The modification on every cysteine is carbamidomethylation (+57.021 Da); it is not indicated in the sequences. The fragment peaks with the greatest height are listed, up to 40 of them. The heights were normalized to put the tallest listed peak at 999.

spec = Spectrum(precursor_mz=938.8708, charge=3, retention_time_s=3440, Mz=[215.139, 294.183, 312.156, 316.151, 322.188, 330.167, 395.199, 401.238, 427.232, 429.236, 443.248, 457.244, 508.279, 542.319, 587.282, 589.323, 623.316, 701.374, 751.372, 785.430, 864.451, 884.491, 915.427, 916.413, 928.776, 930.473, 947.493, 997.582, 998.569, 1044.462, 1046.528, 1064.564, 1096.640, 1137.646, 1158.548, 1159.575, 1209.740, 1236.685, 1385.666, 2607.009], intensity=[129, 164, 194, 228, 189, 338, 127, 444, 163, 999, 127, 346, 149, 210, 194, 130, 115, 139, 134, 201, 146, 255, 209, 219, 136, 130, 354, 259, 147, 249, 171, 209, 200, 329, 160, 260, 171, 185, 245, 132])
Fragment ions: b2 215.139, y2 294.183, b3-H2O 312.156, internal-TDV 316.151, b3 330.167, a4 401.238, b4 429.236, internal-ELTV 443.248, y3 457.244, internal-PPEAI 508.279, b5 542.319, y6 785.430, y7 884.491, y8 997.582, y9 1096.640, y10 1209.740
Best candidate: ITDVIPPEAINELTVLVLVNTIYFK
Chance of being right: 90%
PTMs: none
Theoretical neutral mass: 2813.5830 Da
Intensity explained: 50%
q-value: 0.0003

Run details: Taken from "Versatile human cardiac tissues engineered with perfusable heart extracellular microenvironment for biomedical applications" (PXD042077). The origin of the sample is Sus scrofa domesticus. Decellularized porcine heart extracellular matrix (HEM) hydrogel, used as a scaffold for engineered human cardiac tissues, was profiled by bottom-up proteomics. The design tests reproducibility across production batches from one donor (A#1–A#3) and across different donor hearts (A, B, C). Protease for the digest: trypsin. MS2 spectra: HCD, acquired on Q Exactive HF.